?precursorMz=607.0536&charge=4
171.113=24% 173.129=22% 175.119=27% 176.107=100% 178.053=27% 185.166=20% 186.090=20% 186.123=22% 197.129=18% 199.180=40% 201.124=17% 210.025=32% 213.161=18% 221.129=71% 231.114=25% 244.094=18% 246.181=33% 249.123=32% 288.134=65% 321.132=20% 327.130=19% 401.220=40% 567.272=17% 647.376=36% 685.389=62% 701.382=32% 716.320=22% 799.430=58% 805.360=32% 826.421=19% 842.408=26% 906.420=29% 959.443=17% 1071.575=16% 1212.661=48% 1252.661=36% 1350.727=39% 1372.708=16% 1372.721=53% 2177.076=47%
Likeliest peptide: FTAGQTHFYPGFSGKNPNDIVK (confidence 90%)
Modified residues: none; Precursor mass error: -0.4 ppm; Intensity explained: 32%; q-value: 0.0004; Residues whose order the peaks leave open: F1-T2, A3-Y9, P10-F12, S13-K15, P17-I20, V21-K22
Fragment ions: 221.129 a2, 231.114 b2-H2O, 246.181 y2, 249.123 b2, 327.130 int. PND, 685.389 y6, 799.430 y7, 1071.575 y10, 1372.721 y13, 2177.076 y20

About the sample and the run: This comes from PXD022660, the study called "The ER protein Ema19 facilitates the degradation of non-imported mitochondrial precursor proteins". The study covers Chlamydomonas reinhardtii and Saccharomyces cerevisiae. Sample details: material: cell lysate; medium: full medium with 2% glucose; extract: GFP-Trap co-immunoprecipitation, on-bead tryptic digest. Peptides were generated by digestion with trypsin. The data come from Q Exactive HF. Multiply charged fragments may be listed at their singly charged m/z, since the data were charge-deconvoluted.